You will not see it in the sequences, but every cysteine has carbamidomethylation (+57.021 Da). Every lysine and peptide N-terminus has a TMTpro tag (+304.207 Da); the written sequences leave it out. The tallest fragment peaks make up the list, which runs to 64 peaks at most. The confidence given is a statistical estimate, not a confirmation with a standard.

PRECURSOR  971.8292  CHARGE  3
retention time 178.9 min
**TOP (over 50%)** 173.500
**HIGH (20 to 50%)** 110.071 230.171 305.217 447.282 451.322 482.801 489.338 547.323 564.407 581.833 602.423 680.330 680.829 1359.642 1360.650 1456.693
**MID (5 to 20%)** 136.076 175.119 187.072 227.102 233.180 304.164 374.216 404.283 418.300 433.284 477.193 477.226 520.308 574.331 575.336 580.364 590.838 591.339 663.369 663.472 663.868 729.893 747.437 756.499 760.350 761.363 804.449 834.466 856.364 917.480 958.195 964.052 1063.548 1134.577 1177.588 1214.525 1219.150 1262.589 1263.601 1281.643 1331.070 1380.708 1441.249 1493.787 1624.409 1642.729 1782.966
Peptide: LALPGHAESYNPPPEYLPTEEER (confidence 0.99)
Molecular formula: C125[13C]7H198N30[15N]2O42
Mass error: +4.8 ppm
Share of listed intensity explained: 46%
Bond coverage: 14 of 22
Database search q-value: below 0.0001
Organism: Mus musculus
Stretches of unproven order: P4-G5, Y10-N11, P14-L17, P18-E21
Annotated peaks:
  110.071 imm(H)
  136.076 imm(Y)
  175.119 y1+
  304.164 y2+
  305.217 tag ion
  418.300 b1+
  447.282 b6++
  482.801 b7++
  489.338 b2+
  547.323 b8++
  581.833 b9-H2O++
  590.838 b9++
  591.339 b9++ M+1
  602.423 b3+
  663.369 b10-H2O++
  663.868 b10-H2O++ M+1
  680.330 y11++
  680.829 y11++ M+1
  756.499 b5+
  760.350 y6+
  1262.589 y10+
  1359.642 y11+
  1360.650 y11+ M+1
  1456.693 y12+
Probably co-isolated: SGALNSNDAFVLK [z=2] - y1+ 451.322, b3+ 520.308, y2+ 564.407, y3+ 663.472, b5+ 747.437, b6+ 834.466, b9+ 1134.577, b10+ 1281.643, b11+ 1380.708

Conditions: Sample: Mus musculus. Digest: trypsin. The spectra come from Orbitrap Fusion, and fragmentation was by HCD.